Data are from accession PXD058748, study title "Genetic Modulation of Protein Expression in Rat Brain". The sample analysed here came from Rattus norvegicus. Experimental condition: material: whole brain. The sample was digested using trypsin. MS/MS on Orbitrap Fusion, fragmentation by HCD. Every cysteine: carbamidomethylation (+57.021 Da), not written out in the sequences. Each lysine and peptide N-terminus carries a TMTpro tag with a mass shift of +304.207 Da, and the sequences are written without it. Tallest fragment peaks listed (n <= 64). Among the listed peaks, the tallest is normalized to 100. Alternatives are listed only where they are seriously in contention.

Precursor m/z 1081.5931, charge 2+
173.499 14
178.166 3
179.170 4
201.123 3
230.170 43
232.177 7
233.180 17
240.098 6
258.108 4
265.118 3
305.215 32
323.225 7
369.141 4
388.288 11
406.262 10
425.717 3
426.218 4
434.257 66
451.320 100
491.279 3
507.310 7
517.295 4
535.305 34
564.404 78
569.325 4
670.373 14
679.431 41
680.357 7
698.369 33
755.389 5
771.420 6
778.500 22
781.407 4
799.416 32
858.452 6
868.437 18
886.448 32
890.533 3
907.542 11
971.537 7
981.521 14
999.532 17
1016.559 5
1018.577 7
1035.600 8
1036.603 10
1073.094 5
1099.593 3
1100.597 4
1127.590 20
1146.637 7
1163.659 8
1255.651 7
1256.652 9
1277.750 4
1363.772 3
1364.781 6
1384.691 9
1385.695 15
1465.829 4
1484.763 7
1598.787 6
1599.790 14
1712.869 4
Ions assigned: SL internal at 201.123, QE-H2O internal at 240.098, QE internal at 258.108, TY internal at 265.118, whole tag at 305.215, a1 at 406.262, b1 at 434.257, y1 at 451.320, a2 at 507.310, b2-H2O at 517.295, b2 at 535.305, y2 at 564.404, a3 at 670.373, y3 at 679.431, b3-H2O at 680.357, b3 at 698.369, a4 at 771.420, y4 at 778.500, b4-H2O at 781.407, b4 at 799.416, a5 at 858.452, b5-H2O at 868.437, b5 at 886.448, y5 at 907.542, a6 at 971.537, b6-H2O at 981.521, b6 at 999.532, y6-NH3 at 1018.577, y6 at 1035.600, y6 iso1 at 1036.603, a7 at 1099.593, b7 at 1127.590, y7-NH3 at 1146.637, y7 at 1163.659, b8 at 1255.651, b8 iso1 at 1256.652, y9 at 1363.772, y9 iso1 at 1364.781, b9 at 1384.691, b9 iso1 at 1385.695, b11 at 1598.787
Best hit: ETYTSLQQEVDIK
Confidence: 99%
Chemical formula: C83[13C]14H158N18[15N]4O32
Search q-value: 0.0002
From protein: Kinesin-like protein (Kif3b, A0ABK0LAF7)
Measured neutral mass: 2161.172 Da